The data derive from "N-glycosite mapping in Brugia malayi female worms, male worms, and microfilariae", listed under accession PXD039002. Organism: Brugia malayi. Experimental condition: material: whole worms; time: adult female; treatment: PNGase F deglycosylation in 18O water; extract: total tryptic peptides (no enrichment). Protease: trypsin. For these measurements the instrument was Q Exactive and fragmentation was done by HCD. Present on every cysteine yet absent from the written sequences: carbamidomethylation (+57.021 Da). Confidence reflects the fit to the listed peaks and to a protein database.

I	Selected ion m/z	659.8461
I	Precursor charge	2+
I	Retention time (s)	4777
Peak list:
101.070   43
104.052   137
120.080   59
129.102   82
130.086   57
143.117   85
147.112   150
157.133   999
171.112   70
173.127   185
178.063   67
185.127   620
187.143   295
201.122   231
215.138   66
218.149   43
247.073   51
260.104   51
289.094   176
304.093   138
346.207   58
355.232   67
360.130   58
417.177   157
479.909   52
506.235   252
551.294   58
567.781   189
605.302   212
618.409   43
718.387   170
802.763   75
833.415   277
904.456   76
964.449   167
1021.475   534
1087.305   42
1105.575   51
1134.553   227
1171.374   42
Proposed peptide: AILGMDIVCQAK
Posterior probability: 0.99
Mods: only the fixed ones | Chemical formula: C56H99N15O17S2 | Monoisotopic mass: 1317.6785 Da | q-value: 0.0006 | Organism: Brugia malayi | Stretches of unproven order: A1-I2
Interpreted peaks:
y1: 147.112
y2: 218.149
y3: 346.207
y4: 506.235
y5: 605.302
y6: 718.387
y7: 833.415
y8: 964.449
y9: 1021.475
y10: 1134.553
y10 2+: 567.781
b2: 185.127
b4: 355.232
y1-H2O: 129.102
y1-NH3: 130.086
y2-NH3: 201.122
a2: 157.133
internal-LG-CO: 143.117
internal-LG: 171.112
internal-MD: 247.073
internal-VC: 260.104
internal-CQ: 289.094
internal-GMD: 304.093
internal-CQA: 360.130
internal-LGMD: 417.177
Imm-Q: 101.070
Imm-M: 104.052